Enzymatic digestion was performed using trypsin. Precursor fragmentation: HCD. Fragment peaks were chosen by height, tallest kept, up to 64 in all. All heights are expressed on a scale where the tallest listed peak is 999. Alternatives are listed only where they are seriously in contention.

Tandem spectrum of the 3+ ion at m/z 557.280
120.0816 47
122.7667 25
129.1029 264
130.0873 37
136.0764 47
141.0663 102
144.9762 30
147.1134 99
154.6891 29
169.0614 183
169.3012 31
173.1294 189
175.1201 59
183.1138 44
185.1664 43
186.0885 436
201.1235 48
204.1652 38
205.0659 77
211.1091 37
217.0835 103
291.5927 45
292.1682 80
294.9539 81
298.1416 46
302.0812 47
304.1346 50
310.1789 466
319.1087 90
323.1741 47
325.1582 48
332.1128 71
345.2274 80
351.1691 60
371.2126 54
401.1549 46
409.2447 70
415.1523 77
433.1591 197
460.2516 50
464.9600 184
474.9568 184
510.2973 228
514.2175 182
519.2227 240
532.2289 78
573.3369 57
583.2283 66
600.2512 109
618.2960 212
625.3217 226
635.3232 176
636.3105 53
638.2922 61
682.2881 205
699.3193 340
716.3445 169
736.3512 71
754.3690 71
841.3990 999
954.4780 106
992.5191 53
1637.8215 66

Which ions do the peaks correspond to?
129.1029 [y1-H2O]; 130.0873 [y1-NH3]; 136.0764 [Y immonium]; 147.1134 [y1]; 169.0614 [b2-NH3]; 173.1294 [int(IS-CO)]; 183.1138 [int(IS-H2O)]; 186.0885 [b2]; 201.1235 [int(IS)]; 205.0659 [int(GM(ox))]; 217.0835 [int(SE)]; 292.1682 [y2-H2O]; 304.1346 [int(GM(ox)V)]; 310.1789 [y2]; 319.1087 [int(NGM(ox))]; 332.1128 [int(SED)]; 409.2447 [y3]; 433.1591 [int(SEDT)]; 510.2973 [y4]; 600.2512 [b6-NH3]; 625.3217 [y5]; 699.3193 [b7-NH3]; 716.3445 [b7]; 736.3512 [y6-H2O]; 754.3690 [y6]; 841.3990 [y7]; 954.4780 [y8]

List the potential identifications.
ANLNGM(ox)VISEDTVYK [secure, 99%]

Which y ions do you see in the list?
y1, y2, y3, y4, y5, y6, y7 and y8.